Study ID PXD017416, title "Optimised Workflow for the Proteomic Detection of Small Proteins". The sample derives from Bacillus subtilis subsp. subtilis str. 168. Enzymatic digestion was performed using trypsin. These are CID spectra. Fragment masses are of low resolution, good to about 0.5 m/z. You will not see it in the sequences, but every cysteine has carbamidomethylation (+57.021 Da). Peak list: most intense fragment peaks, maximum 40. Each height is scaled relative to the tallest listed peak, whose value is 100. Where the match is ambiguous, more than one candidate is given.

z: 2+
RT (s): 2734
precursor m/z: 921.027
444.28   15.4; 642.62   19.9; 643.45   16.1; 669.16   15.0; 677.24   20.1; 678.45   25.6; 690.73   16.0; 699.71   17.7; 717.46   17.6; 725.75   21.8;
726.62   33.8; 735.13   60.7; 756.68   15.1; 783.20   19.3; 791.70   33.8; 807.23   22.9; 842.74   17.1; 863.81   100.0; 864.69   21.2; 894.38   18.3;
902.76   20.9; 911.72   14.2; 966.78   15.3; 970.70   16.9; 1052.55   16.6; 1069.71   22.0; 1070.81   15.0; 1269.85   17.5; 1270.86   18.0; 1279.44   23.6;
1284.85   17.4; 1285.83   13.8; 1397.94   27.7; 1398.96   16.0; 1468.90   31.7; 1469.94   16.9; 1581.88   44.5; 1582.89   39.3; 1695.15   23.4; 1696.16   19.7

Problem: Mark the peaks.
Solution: 863.81 = y15^2, 735.13 = b13^2, 1581.88 = b14, 1582.89 = b14 isotope, 791.70 = b14^2, 1468.90 = b13, 1397.94 = y12, 1695.15 = b15, 807.23 = y14^2, 1069.71 = y9, 1696.16 = b15 isotope, 699.71 = y12^2 or b12^2, 1269.85 = y11, 1284.85 = b11, 842.74 = y7, 970.70 = y8, 1469.94 = b13 isotope, 1398.96 = y12 isotope, 444.28 = b4, 756.68 = y13^2, 1070.81 = y9 isotope, 1285.83 = b11 isotope

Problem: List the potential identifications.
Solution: DITNQSIVQRELALIK - 99%

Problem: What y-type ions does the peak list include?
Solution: y7, y8, y9, y11, y12, y13, y14 and y15.

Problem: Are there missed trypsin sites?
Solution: 1 missed, following R10.